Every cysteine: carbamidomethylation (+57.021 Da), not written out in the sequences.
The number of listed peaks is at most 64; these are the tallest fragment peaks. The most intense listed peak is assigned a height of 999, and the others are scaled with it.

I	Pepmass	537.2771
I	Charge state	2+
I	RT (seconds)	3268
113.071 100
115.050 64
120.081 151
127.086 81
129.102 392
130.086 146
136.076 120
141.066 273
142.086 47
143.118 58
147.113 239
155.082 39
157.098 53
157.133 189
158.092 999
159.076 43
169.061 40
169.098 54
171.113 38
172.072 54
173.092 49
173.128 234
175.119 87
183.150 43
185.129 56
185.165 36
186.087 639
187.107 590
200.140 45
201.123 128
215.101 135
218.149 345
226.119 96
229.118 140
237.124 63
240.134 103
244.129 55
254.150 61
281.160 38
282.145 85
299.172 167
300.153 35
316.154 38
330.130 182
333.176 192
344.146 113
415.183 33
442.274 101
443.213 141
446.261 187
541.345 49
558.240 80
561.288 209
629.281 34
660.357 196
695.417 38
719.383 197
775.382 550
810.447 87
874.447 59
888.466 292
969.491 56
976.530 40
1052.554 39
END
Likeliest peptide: NAIDVDLDAK (99%)
Mods: none | Calculated monoisotopic mass: 1072.5401 Da | Intensity explained: 70% | Bond coverage: 8 of 9 | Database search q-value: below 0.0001 | Protein's organism: Cupriavidus metallidurans | Observed mass: 1072.540 Da | Residues whose order the peaks leave open: N1-A2
Peak identities:
158.092  a2
186.087  b2
187.107  internal-DV-CO
775.382  y7
129.102  y1-H2O
218.149  y2
888.466  y8
147.113  y1
561.288  y5
660.357  y6
333.176  y3
157.133  internal-AI-CO
446.261  y4
330.130  internal-DVD
299.172  b3
130.086  y1-NH3
443.213  internal-IDVD
229.118  internal-ID
215.101  internal-DV
201.123  y2-NH3
344.146  internal-DLD
282.145  b3-NH3
185.129  internal-AI
200.140  y2-H2O
169.061  b2-NH3
281.160  b3-H2O
300.153  internal-AID
415.183  internal-DLDA

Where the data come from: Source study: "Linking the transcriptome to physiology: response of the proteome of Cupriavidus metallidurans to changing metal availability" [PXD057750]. Sample: Cupriavidus metallidurans CH34. Sample conditions: medium: Tris-buffered mineral salt medium with sodium gluconate. Protease: trypsin. The mass spectrometer used was Orbitrap Exploris 480, with HCD as the fragmentation method.